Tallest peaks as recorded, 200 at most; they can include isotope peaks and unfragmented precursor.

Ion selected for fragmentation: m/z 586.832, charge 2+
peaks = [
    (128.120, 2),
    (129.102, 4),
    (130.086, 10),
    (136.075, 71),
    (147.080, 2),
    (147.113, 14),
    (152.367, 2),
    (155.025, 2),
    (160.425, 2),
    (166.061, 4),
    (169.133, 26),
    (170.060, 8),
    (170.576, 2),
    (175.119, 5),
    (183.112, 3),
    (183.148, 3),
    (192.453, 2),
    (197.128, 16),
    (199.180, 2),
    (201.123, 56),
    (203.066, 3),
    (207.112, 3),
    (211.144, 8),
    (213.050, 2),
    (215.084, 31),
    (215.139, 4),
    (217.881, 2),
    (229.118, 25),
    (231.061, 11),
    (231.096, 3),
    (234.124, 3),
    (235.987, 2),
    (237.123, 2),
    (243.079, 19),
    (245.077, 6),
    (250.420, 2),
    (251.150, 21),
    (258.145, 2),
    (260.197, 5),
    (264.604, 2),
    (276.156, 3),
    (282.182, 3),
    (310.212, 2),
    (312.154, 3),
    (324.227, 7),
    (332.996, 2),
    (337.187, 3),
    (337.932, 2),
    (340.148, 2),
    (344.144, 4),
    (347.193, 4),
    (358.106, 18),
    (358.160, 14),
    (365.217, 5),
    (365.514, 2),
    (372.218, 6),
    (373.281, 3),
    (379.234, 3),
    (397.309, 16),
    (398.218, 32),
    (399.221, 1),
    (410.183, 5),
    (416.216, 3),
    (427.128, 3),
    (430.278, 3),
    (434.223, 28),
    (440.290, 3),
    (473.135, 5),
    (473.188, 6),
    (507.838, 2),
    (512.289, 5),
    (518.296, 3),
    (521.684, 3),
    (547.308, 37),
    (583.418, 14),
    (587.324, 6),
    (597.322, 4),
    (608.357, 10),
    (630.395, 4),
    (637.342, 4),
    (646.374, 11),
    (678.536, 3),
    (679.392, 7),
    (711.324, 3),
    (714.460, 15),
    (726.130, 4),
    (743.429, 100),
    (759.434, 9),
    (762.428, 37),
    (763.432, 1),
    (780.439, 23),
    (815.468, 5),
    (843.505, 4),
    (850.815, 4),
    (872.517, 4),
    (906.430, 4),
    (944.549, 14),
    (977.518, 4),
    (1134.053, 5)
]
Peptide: DLTEMPILIK (near certain)
Elemental formula: C53H93N11O16S
Theoretical neutral mass: 1171.6522 Da
Cleavages seen: 7 of 9
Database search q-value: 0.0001
Protein: Aconitate hydratase, mitochondrial (A0A3Q0KGR3)
Assigned peaks:
* 129.102 = y1-H2O
* 130.086 = y1-NH3
* 147.113 = y1
* 201.123 = a2
* 229.118 = b2
* 260.197 = y2
* 312.154 = b3-H2O
* 373.281 = y3
* 583.418 = y5
* 714.460 = y6
* 843.505 = y7
* 944.549 = y8
Further peaks fit a co-eluting peptide: IHFPLATYAPVISAEK (3+, m/z 586.32): b2 251.150, y2 276.156, y3 347.193, b3 398.218, y4 434.223, y5 547.308, b5 608.357, y6 646.374, b6 679.392, y7 743.429, b7 780.439

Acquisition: Sample origin: Schistosoma mansoni. Recorded for this sample: material: esophageal fragment of adult worm; time: adult, 45 days after mouse infection. Protease: trypsin. Instrument used: Q Exactive HF.